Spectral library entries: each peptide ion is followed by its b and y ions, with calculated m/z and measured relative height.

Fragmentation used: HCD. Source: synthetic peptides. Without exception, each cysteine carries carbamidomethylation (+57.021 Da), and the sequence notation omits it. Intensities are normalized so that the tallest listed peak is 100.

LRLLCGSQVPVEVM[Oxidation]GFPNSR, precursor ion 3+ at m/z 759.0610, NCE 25
175.119 3 y1
237.127 1 y4^2+
262.151 2 y2
270.192 2 b2
357.210 3 b6^2+
376.194 3 y3
383.277 1 b3
400.726 6 b7^2+
412.690 8 y7^2+
462.224 11 y8^2+
464.755 20 b8^2+
473.247 60 y4
496.361 6 b4
514.289 23 b9^2+
526.745 3 y9^2+
562.816 10 b10^2+
576.279 1 y10^2+
612.350 4 b11^2+
620.315 10 y5
624.806 100 y11^2+
656.391 5 b5
674.340 8 y12^2+
676.871 15 b12^2+
677.337 48 y6
713.413 5 b6
726.406 9 b13^2+
799.923 4 b14^2+
800.445 10 b7
824.372 31 y7
828.434 2 b15^2+
901.968 2 b16^2+
923.440 17 y8
928.503 40 b8
1027.572 78 b9
1052.483 19 y9
1151.551 5 y10
1223.693 8 b11
1248.604 57 y11
1347.673 1 y12
1352.735 9 b12
1451.804 2 b13

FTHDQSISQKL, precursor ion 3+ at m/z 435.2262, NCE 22
132.102 3 y1
238.147 8 y4^2+
249.123 1 b2
251.108 1 b4^2+
260.197 12 y2
294.689 5 y5^2+
315.138 4 b5^2+
338.205 1 y6^2+
358.654 10 b6^2+
386.182 2 b3
388.255 5 y3
415.196 4 b7^2+
458.712 2 b8^2+
475.287 100 y4
501.209 4 b4
528.278 3 y9^2+
578.801 12 y10^2+
586.788 1 b10^2+
588.372 13 y5
629.268 7 b5
675.404 6 y6
716.300 44 b6
829.384 3 b7
916.416 1 b8
1044.474 1 b9

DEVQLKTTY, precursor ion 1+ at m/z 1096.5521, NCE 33
182.081 2 y1
245.077 100 b2
283.129 4 y2
344.145 91 b3
384.177 4 y3
472.204 87 b4
512.271 51 y4
585.288 40 b5
625.356 20 y5
713.383 4 b6
753.414 6 y6
814.430 41 b7
852.483 3 y7
915.478 7 b8
981.525 2 y8

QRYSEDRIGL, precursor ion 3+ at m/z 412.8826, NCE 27
132.102 31 y1
143.087 1 b2^2+
189.123 28 y2
224.619 2 b3^2+
268.135 35 b4^2+
285.167 10 b2
302.207 3 y3
448.230 10 b3
458.309 33 y4
468.220 46 b7^2+
476.740 2 y8^2+
524.762 6 b8^2+
535.262 18 b4
553.273 60 b9^2+
554.791 30 y9^2+
573.336 100 y5
664.305 5 b5
702.378 36 y6
779.332 6 b6
789.410 16 y7
952.473 10 y8

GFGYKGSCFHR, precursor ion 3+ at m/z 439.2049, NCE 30
175.119 27 y1
205.097 28 b2
262.119 3 b3
312.178 18 y2
382.169 7 y6^2+
446.216 54 y7^2+
459.246 20 y3
527.748 13 y8^2+
553.277 9 b5
556.259 72 y9^2+
571.248 16 b10^2+
619.277 7 y4
629.793 3 y10^2+
706.309 18 y5
763.330 100 y6
891.425 18 y7

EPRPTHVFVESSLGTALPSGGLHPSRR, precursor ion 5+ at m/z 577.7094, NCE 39
175.119 25 y1
227.103 2 b2
258.156 2 y4^2+
326.686 2 y5^2+
355.194 10 b9^3+
355.197 10 y10^3+
359.685 12 b6^2+
383.204 1 b3
409.219 17 b7^2+
411.738 1 y7^2+
440.249 8 y8^2+
469.260 2 y14^3+
480.257 1 b4
482.754 17 b8^2+
483.765 30 y9^2+
515.305 9 y4
532.288 100 b9^2+
532.291 100 y10^2+
581.304 2 b5
588.833 11 y11^2+
596.809 13 b10^2+
624.352 7 y12^2+
640.325 6 b11^2+
640.339 6 b18^3+
652.364 1 y5
683.841 4 b12^2+
703.387 7 y14^2+
718.363 7 b6
768.894 2 b14^2+
803.445 9 y16^2+
817.432 6 b7
819.418 1 b15^2+
964.500 3 b8
1063.568 3 b9
1063.576 3 y10
1192.611 1 b10

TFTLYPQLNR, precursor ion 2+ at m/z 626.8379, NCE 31
175.119 3 y1
249.123 19 b2
289.162 1 y2
314.182 5 y5^2+
350.171 15 b3
395.714 4 y6^2+
402.246 2 y3
463.255 2 b4
530.305 2 y4
627.357 100 y5
790.421 43 y6
903.505 19 y7
1004.552 37 y8
1151.621 1 y9

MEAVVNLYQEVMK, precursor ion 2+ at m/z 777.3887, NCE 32
147.113 29 y1
261.090 69 b2
278.153 10 y2
332.127 100 b3
377.222 8 y3
431.196 21 b4
506.264 15 y4
634.323 13 y5
797.386 24 y6
910.470 12 y7
1024.513 38 y8
1123.582 42 y9
1222.650 12 y10
1293.687 13 y11

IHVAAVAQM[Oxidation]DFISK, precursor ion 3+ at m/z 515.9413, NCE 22
147.113 6 y1
234.145 29 y2
251.150 7 b2
296.184 6 b6^2+
331.703 27 b7^2+
347.229 8 y3
350.219 4 b3
378.683 10 y6^2+
395.732 14 b8^2+
421.256 4 b4
442.713 34 y7^2+
469.250 15 b9^2+
478.231 39 y8^2+
492.293 50 b5
494.297 6 y4
526.763 5 b10^2+
527.766 4 y9^2+
591.361 100 b6
600.298 10 b11^2+
609.324 30 y5
656.840 4 b12^2+
662.398 36 b7
700.356 3 b13^2+
756.360 67 y6
790.457 9 b8
884.418 34 y7
955.455 12 y8
1052.519 1 b10
1199.588 3 b11

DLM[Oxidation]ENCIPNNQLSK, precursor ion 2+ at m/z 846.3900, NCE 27
147.113 2 y1
229.118 1 b2
234.145 7 y2
347.229 4 y3
376.154 8 b3
475.287 3 y4
505.196 4 b4
589.330 3 y5
619.239 6 b5
703.373 3 y6
732.334 6 y12^2+
779.270 12 b6
800.426 100 y7
892.354 8 b7
913.510 11 y8
1073.541 9 y9
1187.584 8 y10
1316.626 8 y11
1458.635 1 b12
1463.662 1 y12

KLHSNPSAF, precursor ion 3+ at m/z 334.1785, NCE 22
166.086 100 y1
237.123 4 y2
290.664 7 b5^2+
339.190 13 b6^2+
382.706 33 b7^2+
418.225 38 b8^2+
580.320 9 b5
764.405 7 b7

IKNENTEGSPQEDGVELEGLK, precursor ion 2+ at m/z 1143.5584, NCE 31
147.113 15 y1
242.186 20 b2
260.197 8 y2
317.218 51 y3
356.229 19 b3
446.261 32 y4
485.272 14 b4
559.345 32 y5
599.315 14 b5
657.333 5 y12^2+
688.388 34 y6
700.362 9 b6
750.334 3 b14^2+
787.456 5 y7
799.868 2 b15^2+
829.405 21 b7
844.477 62 y8
864.390 4 b16^2+
886.427 8 b8
920.932 2 b17^2+
959.504 23 y9
973.458 38 b9
985.453 2 b18^2+
1013.964 5 b19^2+
1070.506 5 b20^2+
1070.511 5 b10
1087.016 11 y20^2+
1088.547 13 y10
1198.570 4 b11
1216.606 3 y11
1313.658 100 y12
1327.612 6 b12
1400.690 18 y13
1442.639 13 b13
1457.712 44 y14
1586.754 14 y15
1598.729 5 b15
1687.802 12 y16
1727.772 4 b16
1801.845 6 y17